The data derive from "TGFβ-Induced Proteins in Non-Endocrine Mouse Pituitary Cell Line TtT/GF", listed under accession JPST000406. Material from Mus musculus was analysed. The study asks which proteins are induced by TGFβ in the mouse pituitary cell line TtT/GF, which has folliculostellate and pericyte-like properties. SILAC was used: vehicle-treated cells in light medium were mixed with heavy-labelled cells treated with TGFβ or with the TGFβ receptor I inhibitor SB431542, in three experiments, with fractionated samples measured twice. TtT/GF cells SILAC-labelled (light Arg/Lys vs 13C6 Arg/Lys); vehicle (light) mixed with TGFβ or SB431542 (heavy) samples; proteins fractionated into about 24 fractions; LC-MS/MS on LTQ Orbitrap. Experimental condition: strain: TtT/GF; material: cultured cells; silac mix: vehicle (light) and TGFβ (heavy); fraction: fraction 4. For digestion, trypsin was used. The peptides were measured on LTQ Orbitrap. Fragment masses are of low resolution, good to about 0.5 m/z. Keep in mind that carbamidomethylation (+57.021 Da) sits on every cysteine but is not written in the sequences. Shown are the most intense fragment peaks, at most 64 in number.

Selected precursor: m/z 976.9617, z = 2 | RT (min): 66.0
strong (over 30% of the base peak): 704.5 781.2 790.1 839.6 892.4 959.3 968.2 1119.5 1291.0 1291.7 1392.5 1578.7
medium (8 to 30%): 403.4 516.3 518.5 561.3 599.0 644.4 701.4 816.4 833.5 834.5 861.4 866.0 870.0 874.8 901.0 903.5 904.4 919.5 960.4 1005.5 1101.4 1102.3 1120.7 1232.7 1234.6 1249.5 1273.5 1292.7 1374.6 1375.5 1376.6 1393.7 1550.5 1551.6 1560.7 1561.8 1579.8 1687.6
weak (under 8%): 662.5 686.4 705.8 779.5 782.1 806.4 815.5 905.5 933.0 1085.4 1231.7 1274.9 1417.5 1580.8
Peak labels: y3 403.4, y4 518.5, y5 704.5, y6 833.5, y7 904.4, y8 1005.5, y9 1119.5, y10 1234.6, y11 1291.7, y12 1392.5, y13 1578.7, y13²⁺ 790.1, y14²⁺ 839.6, y15²⁺ 874.8, y16²⁺ 903.5, b5 561.3, b6 662.5, b11 1120.7, b12 1249.5, b14 1550.5, b15 1687.6, b16²⁺ 901.0, y5-H2O 686.4, y6-H2O 815.5, y12-H2O 1374.6, y13-H2O 1560.7, y15-H2O²⁺ 866.0, b6-H2O 644.4, b7-H2O 701.4, b12-H2O 1231.7, b12-NH3 1232.7, b13-H2O 1417.5, a8 806.4, b8-H2O or y6-NH3 816.4, p-H2O²⁺ 968.2, y7 13C 905.5, y11 13C 1292.7, y12-H2O 13C 1375.5, y12 13C 1393.7, b14 13C 1551.6, y13-H2O 13C 1561.8, y13 13C 1579.8
Proposed peptide: FGAVWTGDNTAEWDHLK[Label:13C(6)]
Confidence: 0.99
Precursor mass error: -3.7 ppm | Backbone bonds with an ion: 16 of 16 | Protein: Neutral alpha-glucosidase AB (Ganab, Q8BHN3) | Protein's organism: Mus musculus | Observed mass: 1951.909 Da